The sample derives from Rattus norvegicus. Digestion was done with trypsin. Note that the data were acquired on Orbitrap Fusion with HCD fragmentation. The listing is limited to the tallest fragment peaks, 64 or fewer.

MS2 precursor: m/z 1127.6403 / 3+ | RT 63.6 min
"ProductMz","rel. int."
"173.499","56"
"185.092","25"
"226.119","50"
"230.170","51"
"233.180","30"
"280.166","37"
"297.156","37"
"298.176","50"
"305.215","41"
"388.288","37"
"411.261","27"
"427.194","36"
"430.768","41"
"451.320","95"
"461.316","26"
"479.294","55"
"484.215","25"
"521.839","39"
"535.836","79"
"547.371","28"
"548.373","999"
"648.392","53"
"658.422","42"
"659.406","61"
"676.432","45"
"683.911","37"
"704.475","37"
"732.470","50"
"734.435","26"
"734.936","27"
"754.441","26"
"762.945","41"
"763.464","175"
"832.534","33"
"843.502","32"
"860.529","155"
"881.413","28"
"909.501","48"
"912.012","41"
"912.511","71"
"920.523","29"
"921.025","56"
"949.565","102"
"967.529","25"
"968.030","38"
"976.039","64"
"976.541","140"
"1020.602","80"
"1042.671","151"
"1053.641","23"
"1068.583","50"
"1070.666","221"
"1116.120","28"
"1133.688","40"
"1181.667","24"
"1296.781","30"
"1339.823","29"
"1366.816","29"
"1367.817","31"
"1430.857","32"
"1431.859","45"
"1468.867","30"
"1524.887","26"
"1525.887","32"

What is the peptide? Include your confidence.
(tmtpro)-RATVQPLPQATGPSNQPSLLASVSQPK(tmtpro)
Est. probability: 0.99

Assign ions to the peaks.
185.092 -> int. PS, 226.119 -> int. QP, 280.166 -> int. PSL-18, 297.156 -> int. PQA, 298.176 -> int. PSL, 305.215 -> tag ion, 411.261 -> int. PSLL, 427.194 -> int. PSNQ, 430.768 -> b5^2, 451.320 -> y1, 461.316 -> b1, 479.294 -> b6^2, 535.836 -> b7^2, 548.373 -> y2, 648.392 -> b9^2, 658.422 -> y3-18, 659.406 -> y3-17, 676.432 -> y3, 683.911 -> b10^2, 704.475 -> a4, 732.470 -> b4, 734.435 -> b11^2, 734.936 -> b11^2 13C, 762.945 -> b12^2, 763.464 -> y4, 832.534 -> a5, 843.502 -> b5-17, 860.529 -> b5, 912.012 -> b15^2, 912.511 -> b15^2 13C, 949.565 -> y6, 967.529 -> b16-17^2, 968.030 -> b16-17^2 13C, 976.039 -> b16^2, 976.541 -> b16^2 13C, 1020.602 -> y7, 1042.671 -> a7, 1053.641 -> b7-17, 1070.666 -> b7, 1116.120 -> b19-17^2, 1133.688 -> y8, 1366.816 -> b10, 1367.817 -> b10 13C, 1430.857 -> y11, 1431.859 -> y11 13C, 1524.887 -> b12, 1525.887 -> b12 13C

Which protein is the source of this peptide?
AP2-associated protein kinase 1 (Aak1, P0C1X8), residues 392 to 418 (shared; other genes: 1).